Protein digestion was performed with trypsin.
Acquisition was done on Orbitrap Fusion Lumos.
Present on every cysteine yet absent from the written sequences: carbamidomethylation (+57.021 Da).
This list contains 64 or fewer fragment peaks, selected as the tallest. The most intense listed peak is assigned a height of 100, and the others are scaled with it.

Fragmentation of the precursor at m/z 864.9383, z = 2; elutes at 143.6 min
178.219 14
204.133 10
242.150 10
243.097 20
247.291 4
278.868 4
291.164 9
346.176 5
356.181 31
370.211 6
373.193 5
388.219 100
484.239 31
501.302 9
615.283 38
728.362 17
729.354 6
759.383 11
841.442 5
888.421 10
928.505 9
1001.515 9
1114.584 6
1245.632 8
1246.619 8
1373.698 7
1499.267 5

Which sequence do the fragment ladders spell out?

The precursor's neutral mass is 1727.862 Da, given m/z 864.9383 and charge 2+.

y fragments, read from the C-terminus, starting with one water and one proton (19.018):
y2 204.133: +185.115 = a gap that fits G + K (order open)
y3 291.164: +87.031 = S
y4 388.219: +97.055 = P
y5 501.302: +113.083 = L/I
y7 759.383: +258.081 = tentatively E + E
y8 888.421: +129.038 = E
y9 1001.515: +113.094 = L/I
y10 1114.584: +113.069 = L/I
y11 1245.632: +131.048 = M
y12 1373.698: +128.066 = Q
Whole peptide (MH+) minus the last y ion: 355.17 = an unread stretch

The b-ion series, read from the N-terminus, with a start of 1.007 (one proton):
b2 243.097: +242.090 = a gap that fits N + Q (order open)
b3 356.181: +113.084 = L/I
b4 484.239: +128.058 = Q
b5 615.283: +131.044 = M
b6 728.362: +113.079 = L/I
b7 841.442: +113.080 = L/I

Combined: [242.090]LQMLLE[258.081]LPS[185.115]. These steps give only the mass of each gap. L = Leu or Ile.

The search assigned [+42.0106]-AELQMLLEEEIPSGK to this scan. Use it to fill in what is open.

Gap 242.090 -> [+42.0106]-AE (242.090)
Gap 258.081 -> EE (258.085)
Gap 185.115 -> GK (185.116)
The peptide's calculated mass is 1727.865 Da.

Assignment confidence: 99%
Assigned peaks:
mz,ion
204.133,y2
242.150,LQ internal
243.097,b2
291.164,y3
356.181,b3
370.211,y4-H2O
388.219,y4
484.239,b4
501.302,y5
615.283,b5
728.362,b6
759.383,y7
841.442,b7
888.421,y8
1001.515,y9
1114.584,y10
1245.632,y11
1373.698,y12